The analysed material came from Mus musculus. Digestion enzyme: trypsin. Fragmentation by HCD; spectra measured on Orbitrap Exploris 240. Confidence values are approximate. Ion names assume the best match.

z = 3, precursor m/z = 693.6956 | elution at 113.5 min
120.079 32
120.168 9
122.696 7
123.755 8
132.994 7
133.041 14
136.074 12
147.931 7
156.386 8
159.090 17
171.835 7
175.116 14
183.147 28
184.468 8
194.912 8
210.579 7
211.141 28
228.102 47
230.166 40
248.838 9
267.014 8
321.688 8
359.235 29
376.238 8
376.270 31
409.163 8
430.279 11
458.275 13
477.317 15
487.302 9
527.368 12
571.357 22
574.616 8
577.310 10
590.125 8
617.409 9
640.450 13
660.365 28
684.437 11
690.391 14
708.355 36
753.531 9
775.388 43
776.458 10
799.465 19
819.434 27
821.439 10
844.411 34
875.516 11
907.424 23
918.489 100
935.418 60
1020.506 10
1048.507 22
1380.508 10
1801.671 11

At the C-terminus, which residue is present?
Arginine [R].

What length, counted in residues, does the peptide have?
A total of 16 residues.

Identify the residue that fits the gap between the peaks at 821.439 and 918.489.
The gap is 97.050, which matches proline (P), residue mass 97.053.

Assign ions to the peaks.
| m/z | ion |
|---|---|
| 175.116 | y1 +R |
| 359.235 | y3 +AL |
| 708.355 | y6 +FSD |
| 821.439 | y7 +L |
| 918.489 | y8 +P |
| 430.279 | b2 +(+229.16)-LS |
| 660.365 | b4 +TE |
| 775.388 | b5 +D |
| 935.418 | b6 +C(+57.02) |
| 1048.507 | b7 +L |
| 907.424 | a6 |
| 1020.506 | a7 |
| 120.079 | F immonium |
| 133.041 | C(cam) immonium |
| 230.166 | tag ion |

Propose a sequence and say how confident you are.
#1 (+229.16)-LSTEDC(+57.02)LIPLFSDALR (0.99)
Looks chimeric with: (+229.16)-AFELELSWVGELTK(+229.16)/3 at m/z 694.05, with y1 376.270, y2 477.317, b3 577.310, b4 690.391, y5 776.458, b5 819.434